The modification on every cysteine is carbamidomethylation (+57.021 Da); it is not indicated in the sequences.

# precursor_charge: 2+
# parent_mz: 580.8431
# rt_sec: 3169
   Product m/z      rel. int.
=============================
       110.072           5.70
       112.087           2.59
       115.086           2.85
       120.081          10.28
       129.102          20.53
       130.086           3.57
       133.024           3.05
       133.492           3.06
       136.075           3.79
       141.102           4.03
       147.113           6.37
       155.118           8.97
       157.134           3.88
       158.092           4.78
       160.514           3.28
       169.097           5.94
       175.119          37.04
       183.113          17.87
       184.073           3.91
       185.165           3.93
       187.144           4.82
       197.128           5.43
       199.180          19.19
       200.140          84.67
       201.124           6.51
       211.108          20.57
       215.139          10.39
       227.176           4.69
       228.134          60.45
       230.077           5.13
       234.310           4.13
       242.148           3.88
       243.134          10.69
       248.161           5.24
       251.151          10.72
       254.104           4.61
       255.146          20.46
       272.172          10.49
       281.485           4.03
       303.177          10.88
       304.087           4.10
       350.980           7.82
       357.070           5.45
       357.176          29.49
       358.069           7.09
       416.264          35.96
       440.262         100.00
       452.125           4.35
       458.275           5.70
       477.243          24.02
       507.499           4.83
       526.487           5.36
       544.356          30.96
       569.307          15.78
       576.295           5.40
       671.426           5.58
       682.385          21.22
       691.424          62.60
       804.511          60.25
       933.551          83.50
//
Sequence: NLELFKIQR [0.99]
Modified residues: none
Elemental formula: C53H89N15O14
Calculated mass: 1159.6713 Da
Matched intensity: 58%
Bonds covered: 7 of 8
Source protein: Rho GTPase-activating protein 15 (ARHGAP15, Q53QZ3)
Position in protein: 201-209
Measured neutral mass: 1159.672 Da
Stretches of unproven order: N1-L2
Matched peaks: a2 at 200.140; y7 at 933.551; y5 at 691.424; b2 at 228.134; y6 at 804.511; y1 at 175.119; y3 at 416.264; y4 at 544.356; b3 at 357.176; b2-NH3 at 211.108; y2 at 303.177; internal-LE at 243.134; internal-LE-CO at 215.139; F immonium at 120.081; y7-H2O^2 at 458.275; y1-NH3 at 158.092; internal-IQ at 242.148; R-NH3 immonium at 112.087

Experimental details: Sample from Homo sapiens. Digestion was done with trypsin. For these spectra the fragmentation method was HCD.